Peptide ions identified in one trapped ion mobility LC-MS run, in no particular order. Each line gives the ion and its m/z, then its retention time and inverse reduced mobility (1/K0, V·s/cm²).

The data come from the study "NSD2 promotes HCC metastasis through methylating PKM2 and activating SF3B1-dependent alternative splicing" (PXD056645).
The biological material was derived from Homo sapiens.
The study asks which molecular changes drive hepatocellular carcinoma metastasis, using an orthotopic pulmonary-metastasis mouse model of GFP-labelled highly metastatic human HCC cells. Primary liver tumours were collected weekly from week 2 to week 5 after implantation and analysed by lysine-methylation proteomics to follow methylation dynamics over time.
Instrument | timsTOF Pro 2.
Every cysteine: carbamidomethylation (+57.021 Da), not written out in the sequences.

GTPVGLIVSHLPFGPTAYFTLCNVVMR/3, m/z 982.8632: 58.8 min, 1/K0 1.241
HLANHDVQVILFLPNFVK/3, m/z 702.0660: 53.4 min, 1/K0 0.946
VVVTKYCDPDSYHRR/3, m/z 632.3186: 14.2 min, 1/K0 0.868
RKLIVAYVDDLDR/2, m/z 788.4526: 34.3 min, 1/K0 1.074
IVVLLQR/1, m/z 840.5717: 32.8 min, 1/K0 1.318
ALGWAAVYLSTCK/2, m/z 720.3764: 49.3 min, 1/K0 1.013
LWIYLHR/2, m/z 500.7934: 37.2 min, 1/K0 0.849
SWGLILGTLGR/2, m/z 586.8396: 54.2 min, 1/K0 0.901
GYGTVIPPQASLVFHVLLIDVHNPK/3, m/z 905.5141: 58.7 min, 1/K0 1.104
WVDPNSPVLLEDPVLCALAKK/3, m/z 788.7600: 55.7 min, 1/K0 0.994
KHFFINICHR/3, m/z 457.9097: 19.9 min, 1/K0 0.760
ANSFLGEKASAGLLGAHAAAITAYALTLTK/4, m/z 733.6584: 54.9 min, 1/K0 1.012
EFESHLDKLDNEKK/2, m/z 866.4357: 16.2 min, 1/K0 1.087
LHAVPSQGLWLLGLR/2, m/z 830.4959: 52.9 min, 1/K0 1.100
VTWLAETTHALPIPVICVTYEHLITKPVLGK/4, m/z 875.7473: 57.6 min, 1/K0 1.072
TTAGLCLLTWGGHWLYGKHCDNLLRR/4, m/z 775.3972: 49.4 min, 1/K0 0.986
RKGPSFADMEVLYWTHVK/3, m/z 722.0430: 45.5 min, 1/K0 0.976
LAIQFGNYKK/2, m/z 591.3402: 30.4 min, 1/K0 0.923
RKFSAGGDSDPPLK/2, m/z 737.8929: 12.1 min, 1/K0 1.005
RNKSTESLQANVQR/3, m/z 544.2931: 9.1 min, 1/K0 0.794
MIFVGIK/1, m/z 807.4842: 39.1 min, 1/K0 1.314
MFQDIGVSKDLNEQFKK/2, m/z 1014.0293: 33.6 min, 1/K0 1.270